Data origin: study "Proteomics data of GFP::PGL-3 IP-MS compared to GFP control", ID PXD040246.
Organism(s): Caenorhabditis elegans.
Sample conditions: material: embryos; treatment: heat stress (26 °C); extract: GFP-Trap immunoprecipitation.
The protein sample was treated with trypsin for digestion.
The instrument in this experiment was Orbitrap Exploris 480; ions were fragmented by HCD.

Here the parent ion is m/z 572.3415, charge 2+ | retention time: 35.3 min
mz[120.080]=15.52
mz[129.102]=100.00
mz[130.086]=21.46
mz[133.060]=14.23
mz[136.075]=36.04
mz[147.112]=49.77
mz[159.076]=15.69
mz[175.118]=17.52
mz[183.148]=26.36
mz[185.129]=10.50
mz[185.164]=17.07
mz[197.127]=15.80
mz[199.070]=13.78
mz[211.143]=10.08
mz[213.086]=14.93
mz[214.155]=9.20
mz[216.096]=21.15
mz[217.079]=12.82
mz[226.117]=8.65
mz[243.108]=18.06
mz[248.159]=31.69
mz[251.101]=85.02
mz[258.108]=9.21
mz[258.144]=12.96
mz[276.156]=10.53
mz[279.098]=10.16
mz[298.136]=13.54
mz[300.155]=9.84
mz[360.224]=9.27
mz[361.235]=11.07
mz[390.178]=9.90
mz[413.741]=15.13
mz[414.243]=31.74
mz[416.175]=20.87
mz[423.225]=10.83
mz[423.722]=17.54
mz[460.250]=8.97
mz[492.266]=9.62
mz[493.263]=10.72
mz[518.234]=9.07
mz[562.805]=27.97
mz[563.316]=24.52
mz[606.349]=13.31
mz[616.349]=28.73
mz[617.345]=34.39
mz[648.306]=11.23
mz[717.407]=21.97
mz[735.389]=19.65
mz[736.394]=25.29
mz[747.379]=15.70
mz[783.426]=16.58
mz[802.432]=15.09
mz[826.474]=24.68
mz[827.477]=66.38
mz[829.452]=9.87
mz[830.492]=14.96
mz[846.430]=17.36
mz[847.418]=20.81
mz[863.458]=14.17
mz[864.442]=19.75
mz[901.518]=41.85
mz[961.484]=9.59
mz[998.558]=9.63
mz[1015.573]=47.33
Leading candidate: KNAIENLLTK
How sure: 99%
Error: +2.2 ppm
Intensity explained: 27%
Cleavages seen: 7 of 9
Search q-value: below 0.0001
Source protein: Structural maintenance of chromosomes protein 3 (smc-3, B2FDA8)
Precursor neutral mass: 1142.668 Da
Annotated peaks:
129.10  y1-H2O
130.09  y1-NH3
147.11  y1
226.12  b2-NH3
248.16  y2
717.41  y6
783.43  b7
830.49  y7
901.52  y8
998.56  y9-NH3
1015.57  y9